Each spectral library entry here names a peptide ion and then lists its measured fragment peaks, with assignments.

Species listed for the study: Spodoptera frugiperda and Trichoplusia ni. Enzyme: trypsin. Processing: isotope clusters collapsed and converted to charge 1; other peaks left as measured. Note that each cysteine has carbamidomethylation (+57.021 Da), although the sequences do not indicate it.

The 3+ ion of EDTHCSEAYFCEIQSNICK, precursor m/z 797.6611
930.326:100 [b8]
173.129:73
120.081:70 [imm(F)]
201.123:56
136.076:51 [imm(Y)]
1045.543:45
1093.391:43 [b9]
307.143:39 [y2]
749.363:38 [y6]
1193.624:35
621.309:27 [y5]
178.237:20
330.168:17
147.113:17 [y1]
1240.454:17 [b10]
401.205:17
1151.516:16 [y9]
917.510:16
991.496:15 [y8]
732.339:15 [y6-NH3]
643.209:15 [b5]
862.444:14 [y7]
841.276:14 [b7-H2O]
1989.621:13
331.233:13
1075.379:13 [b9-H2O]
572.276:12
277.120:12
218.150:12
1264.655:11
458.228:10 [int. EIQS]
129.102:10 [y1-H2O]
1807.370:10
633.754:9
444.320:9
513.594:9
685.374:8
208.923:8
290.079:8 [int. CE]
147.762:7
126.116:6
154.531:6
Estimated confidence: confident, 99%

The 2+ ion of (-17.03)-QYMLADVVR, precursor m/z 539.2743
301.058:100
559.319:91 [y5]
672.406:41 [y6]
418.036:41
300.063:35
488.281:27 [y4]
406.145:26 [b3]
373.257:24 [y3]
299.063:19
417.036:14
175.119:8 [y1]
185.165:7
167.056:6
362.028:5
506.104:5
168.056:5
409.171:5
361.029:4
217.136:4
169.052:4
829.175:4
158.091:4 [y1-NH3]
197.129:3
148.062:3
120.081:3
158.106:3
136.076:3 [imm(Y)]
139.776:2
122.129:2
Estimated confidence: confident, 99%

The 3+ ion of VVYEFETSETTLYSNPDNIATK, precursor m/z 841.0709
758.407:100 [y7]
959.480:68 [y9]
1122.543:66 [y10]
136.076:50 [imm(Y)]
171.149:39 [a2]
872.448:34 [y8]
199.145:27 [b2]
293.113:21 [int. YE]
319.198:20 [y3]
1250.558:18
546.326:16 [y5]
327.130:15 [int. NPD]
1104.524:14 [y10-H2O]
1235.632:14 [y11]
767.365:12 [b6]
1066.473:11 [b9-H2O]
740.399:9 [y7-H2O]
1052.421:9
362.209:9 [b3]
491.251:8 [b4]
941.448:8
1167.526:8 [b10-H2O]
661.353:8 [y6]
277.118:8 [int. EF]
265.118:7 [int. YE-CO]
1084.481:7 [b9]
440.214:7 [int. PDNI]
248.161:7 [y2]
511.254:6 [int. PDNIA]
641.287:6
850.398:6 [b7-H2O]
412.222:6
432.281:6 [y4]
804.345:6
868.405:6 [b7]
147.113:5 [y1]
242.150:5
576.234:5
213.087:5 [int. PD]
937.428:5 [b8-H2O]
1268.570:5 [b11-H2O]
886.349:5
1336.682:4 [y12]
638.320:4 [b5]
401.170:4
569.220:4
1071.462:4
300.119:4
249.161:4
778.333:4
1437.714:4 [y13]
1256.675:4
668.294:4
378.166:4 [int. FET]
855.428:4 [y8-NH3]
185.092:4 [int. PD-CO]
652.259:4
494.228:4
787.325:4
419.702:4
889.364:4
919.423:4
1070.442:4
1327.716:4
Estimated confidence: confident, 99%

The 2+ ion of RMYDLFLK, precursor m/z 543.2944
826.391:100 [b6]
1085.580:100 [prec]
958.561:78
845.474:66
679.324:62 [b5]
566.241:51 [b4]
911.485:36 [y7-H2O]
619.304:36
732.388:35
147.113:33 [y1]
241.192:30
939.481:30 [b7]
120.081:25 [imm(F)]
129.103:22 [y1-H2O]
354.277:19
260.196:19 [y2]
798.400:18 [a6]
213.196:17
333.214:15
130.086:15 [y1-NH3]
447.255:15
310.213:11
520.352:10 [y4]
211.145:10
183.149:8
234.145:8
204.135:7
464.932:4
809.369:4 [b6-NH3]
199.180:4
529.262:3
788.435:3
956.522:3
360.224:3
303.203:3
696.305:3
549.210:3 [b4-NH3]
407.268:3 [y3]
229.101:3
625.274:3
534.783:3 [prec-NH3²⁺]
642.354:2
244.131:2
242.191:2
957.507:2
305.183:2
602.323:2
227.176:2
430.197:2
197.129:2
312.113:2
143.081:2
466.811:2
370.586:2
164.283:2
191.725:2
159.052:2
157.133:2
141.102:1
Estimated confidence: probable, 90%

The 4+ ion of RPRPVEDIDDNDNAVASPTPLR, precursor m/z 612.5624
357.068:100
1422.662:65 [b12]
741.427:59 [y7]
356.072:41
355.071:40
1537.711:39
1078.562:24 [b9]
768.866:22
670.387:22 [y6]
1193.591:22 [b10]
1608.750:18
285.009:17
1579.750:16 [y15-H2O]
583.357:15 [y5]
804.371:15 [b14²⁺]
840.482:13
299.062:13
417.034:12
239.095:12
426.231:11 [b7²⁺ M+1]
1307.639:11 [b11]
368.228:11 [y3-NH3]
425.730:11 [b7²⁺]
221.085:11
301.060:10
281.048:10
791.383:6
241.093:5
175.119:5 [y1]
482.776:5
702.404:4
536.917:4
760.351:4 [b13-NH3²⁺]
402.984:4
223.082:4
222.084:4
603.796:4
796.371:4
204.985:4
1009.542:4
381.784:3
703.335:3
482.272:3 [b8²⁺]
171.113:3 [int. AV]
584.498:3
171.078:3
468.483:3
279.054:3
604.306:3
415.039:3
171.096:3
136.077:3
173.128:3
123.423:2
Estimated confidence: confident, 99%

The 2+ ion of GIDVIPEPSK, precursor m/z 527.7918
557.294:100 [y5]
143.118:73 [a2]
331.201:63 [y3]
884.468:50 [y8]
286.139:44 [b3]
670.380:29 [y6]
754.374:22
171.113:22 [b2]
147.398:20
385.208:15 [b4]
178.210:11
867.461:10 [y8-NH3]
147.391:8
147.112:8 [y1]
357.216:8 [a4]
769.450:8 [y7]
120.081:7
129.102:7 [y1-H2O]
187.108:7 [int. DV-CO]
169.134:7
227.102:7 [int. PE]
213.087:7
136.075:6
517.286:6
185.092:6 [int. PS]
185.166:5
430.282:5
217.134:5
175.120:4
215.102:4 [int. DV]
197.129:4
147.419:4
123.147:3
Estimated confidence: confident, 99%